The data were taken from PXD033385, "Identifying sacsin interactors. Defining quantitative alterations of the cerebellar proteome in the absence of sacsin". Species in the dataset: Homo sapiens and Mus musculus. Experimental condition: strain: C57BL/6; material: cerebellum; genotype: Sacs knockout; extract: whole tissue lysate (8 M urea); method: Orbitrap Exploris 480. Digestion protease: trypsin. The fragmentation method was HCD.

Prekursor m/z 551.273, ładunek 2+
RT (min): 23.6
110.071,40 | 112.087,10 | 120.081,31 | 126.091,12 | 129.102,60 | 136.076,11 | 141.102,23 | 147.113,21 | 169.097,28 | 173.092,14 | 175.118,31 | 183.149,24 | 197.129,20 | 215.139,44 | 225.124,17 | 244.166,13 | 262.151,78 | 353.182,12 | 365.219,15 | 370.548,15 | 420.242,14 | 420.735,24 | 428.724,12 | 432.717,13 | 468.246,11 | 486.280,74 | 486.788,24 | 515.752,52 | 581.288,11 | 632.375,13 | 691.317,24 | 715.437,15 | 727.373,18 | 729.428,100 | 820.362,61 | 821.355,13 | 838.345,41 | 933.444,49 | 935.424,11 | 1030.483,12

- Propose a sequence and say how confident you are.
  APLEEQQMR
Probability: 0.99

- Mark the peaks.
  [(820.36, "y6"), (515.75, "y8++"), (933.44, "y7"), (175.12, "y1"), (169.10, "b2"), (691.32, "y5"), (141.10, "a2"), (112.09, "imm(R-NH3)")]

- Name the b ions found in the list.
  b2.

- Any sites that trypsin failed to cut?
  Zero.

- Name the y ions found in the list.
  y1, y5, y6, y7 and y8.